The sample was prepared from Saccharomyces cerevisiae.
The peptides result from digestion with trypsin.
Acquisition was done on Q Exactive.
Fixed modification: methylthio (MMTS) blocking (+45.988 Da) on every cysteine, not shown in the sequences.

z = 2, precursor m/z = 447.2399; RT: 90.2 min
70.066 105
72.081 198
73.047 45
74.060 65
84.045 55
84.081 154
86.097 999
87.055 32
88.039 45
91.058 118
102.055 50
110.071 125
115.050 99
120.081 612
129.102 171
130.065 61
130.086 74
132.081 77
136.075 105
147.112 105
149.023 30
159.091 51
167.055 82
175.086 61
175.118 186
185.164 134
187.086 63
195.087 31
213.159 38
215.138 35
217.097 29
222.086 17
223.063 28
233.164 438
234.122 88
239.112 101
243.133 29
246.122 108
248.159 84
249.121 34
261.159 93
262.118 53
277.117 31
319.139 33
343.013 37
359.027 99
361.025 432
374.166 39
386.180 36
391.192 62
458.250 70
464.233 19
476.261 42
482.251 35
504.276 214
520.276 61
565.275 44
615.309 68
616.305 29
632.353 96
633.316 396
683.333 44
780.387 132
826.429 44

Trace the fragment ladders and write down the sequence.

From precursor m/z 447.2399 and charge 2+, the neutral mass comes to 892.465 Da.

y series, C-terminal end first, starting from the mass of water plus a proton (19.018):
y1 175.118: +156.100 = R
y3 391.192: +216.074 = possibly D + T, or E + S
y4 504.276: +113.084 = L/I
y5 633.316: +129.040 = E
y6 780.387: +147.071 = F
What is left from the last y ion to MH+: 113.09 = L/I

That gives LFEL<gap 216.074>R; these steps do not settle the rest. L stands for leucine or isoleucine, which have the same mass.

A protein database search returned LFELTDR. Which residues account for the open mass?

216.074: TD, 216.075 by calculation
The peptide's calculated mass is 892.465 Da.

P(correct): 99%
Annotated peaks: 74.060 is imm(T) | 84.045 is imm(E-H2O) | 86.097 is imm(L/I) | 88.039 is imm(D) | 102.055 is imm(E) | 120.081 is imm(F) | 175.118 is y1 | 215.138 is internal LT | 233.164 is a2 | 243.133 is internal EL | 249.121 is internal FE-CO | 261.159 is b2 | 277.117 is internal FE | 374.166 is y3-NH3 | 391.192 is y3 | 504.276 is y4 | 615.309 is y5-H2O | 633.316 is y5 | 780.387 is y6